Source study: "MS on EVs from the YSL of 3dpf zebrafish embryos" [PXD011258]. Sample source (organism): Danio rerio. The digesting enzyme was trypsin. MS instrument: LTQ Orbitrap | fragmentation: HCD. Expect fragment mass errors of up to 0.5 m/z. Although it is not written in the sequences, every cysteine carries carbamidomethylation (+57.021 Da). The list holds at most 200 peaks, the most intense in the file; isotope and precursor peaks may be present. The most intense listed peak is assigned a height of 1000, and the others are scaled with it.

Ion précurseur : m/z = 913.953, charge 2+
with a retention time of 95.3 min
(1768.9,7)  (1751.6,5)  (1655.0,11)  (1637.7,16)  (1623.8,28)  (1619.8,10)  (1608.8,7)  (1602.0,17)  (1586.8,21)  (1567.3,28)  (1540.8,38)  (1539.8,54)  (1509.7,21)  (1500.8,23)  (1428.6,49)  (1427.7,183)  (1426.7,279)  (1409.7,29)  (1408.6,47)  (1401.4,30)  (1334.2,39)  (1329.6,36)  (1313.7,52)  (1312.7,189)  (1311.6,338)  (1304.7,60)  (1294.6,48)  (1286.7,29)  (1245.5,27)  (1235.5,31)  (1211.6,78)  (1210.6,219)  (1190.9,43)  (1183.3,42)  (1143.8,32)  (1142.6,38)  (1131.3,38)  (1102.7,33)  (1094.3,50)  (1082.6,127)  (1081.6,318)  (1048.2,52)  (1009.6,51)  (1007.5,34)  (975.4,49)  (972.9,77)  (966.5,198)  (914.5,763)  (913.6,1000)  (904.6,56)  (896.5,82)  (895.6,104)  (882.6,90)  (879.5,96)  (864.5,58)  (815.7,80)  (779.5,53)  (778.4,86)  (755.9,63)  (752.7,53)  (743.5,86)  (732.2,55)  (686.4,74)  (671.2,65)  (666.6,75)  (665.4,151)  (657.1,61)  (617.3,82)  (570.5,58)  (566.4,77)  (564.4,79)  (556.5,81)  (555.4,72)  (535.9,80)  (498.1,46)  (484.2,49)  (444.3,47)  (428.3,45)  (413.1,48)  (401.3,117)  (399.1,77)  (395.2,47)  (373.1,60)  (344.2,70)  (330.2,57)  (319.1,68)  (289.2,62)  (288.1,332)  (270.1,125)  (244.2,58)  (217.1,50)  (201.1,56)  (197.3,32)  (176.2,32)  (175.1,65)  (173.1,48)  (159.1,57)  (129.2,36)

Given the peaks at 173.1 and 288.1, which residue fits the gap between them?
The match is aspartate (D): gap 115.0, residue mass 115.0.

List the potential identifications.
ATDLDTEDSTLTYIIR
P(correct): 99%

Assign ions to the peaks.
[(173.1, "b2"), (175.1, "y1"), (288.1, "b3"), (373.1, "a4"), (401.3, "y3"), (498.1, "b5-H2O"), (564.4, "y4"), (617.3, "b6"), (665.4, "y5"), (778.4, "y6"), (779.5, "y6+i"), (879.5, "y7"), (966.5, "y8"), (1081.6, "y9"), (1082.6, "y9+i"), (1210.6, "y10"), (1211.6, "y10+i"), (1235.5, "a12"), (1245.5, "b12-H2O"), (1294.6, "y11-NH3"), (1311.6, "y11"), (1312.7, "y11+i"), (1408.6, "b13-H2O"), (1426.7, "y12"), (1427.7, "y12+i"), (1539.8, "y13"), (1540.8, "y13+i"), (1637.7, "y14-NH3"), (1655.0, "y14")]

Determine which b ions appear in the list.
b2, b3 and b6.